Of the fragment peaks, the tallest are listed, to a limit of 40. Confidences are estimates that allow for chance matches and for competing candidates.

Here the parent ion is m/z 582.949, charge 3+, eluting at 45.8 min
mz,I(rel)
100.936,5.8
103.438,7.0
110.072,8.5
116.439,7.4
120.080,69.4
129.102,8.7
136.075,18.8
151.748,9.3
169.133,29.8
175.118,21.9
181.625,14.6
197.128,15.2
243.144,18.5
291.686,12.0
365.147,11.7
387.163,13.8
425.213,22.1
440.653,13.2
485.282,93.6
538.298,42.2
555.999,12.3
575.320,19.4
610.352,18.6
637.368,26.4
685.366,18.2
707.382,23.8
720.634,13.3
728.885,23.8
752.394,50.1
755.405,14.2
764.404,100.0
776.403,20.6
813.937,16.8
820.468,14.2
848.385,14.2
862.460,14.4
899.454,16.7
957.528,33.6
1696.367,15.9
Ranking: {"KEYPDNTFDVIYSR": "90%"}
Modifications: none; Elemental formula: C79H115N19O26; Share of listed intensity explained: 31%; Cleavages seen: 6 of 13; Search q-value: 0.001; Neutral mass: 1745.825 Da; Order not shown by the fragments: K1-T7, Y12-S13
Interpreted peaks: immonium F 120.080, immonium Y 136.075, y1 175.118, y3 425.213, y4 538.298, y5 637.368, y6 752.394, b7 848.385, y7 899.454

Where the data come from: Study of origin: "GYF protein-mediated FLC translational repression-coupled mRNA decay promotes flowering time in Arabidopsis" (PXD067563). Sample origin: Arabidopsis thaliana. Sample details: material: seedlings; time: 1 week old; genotype: gyf-1 complemented with pGYF1-GYF1-GFP; treatment: GFP-Trap pull-down; extract: GFP-Trap immunoprecipitate, on-bead digest. Protein digestion was performed with trypsin. The instrument in this experiment was Orbitrap Eclipse; ions were fragmented by HCD.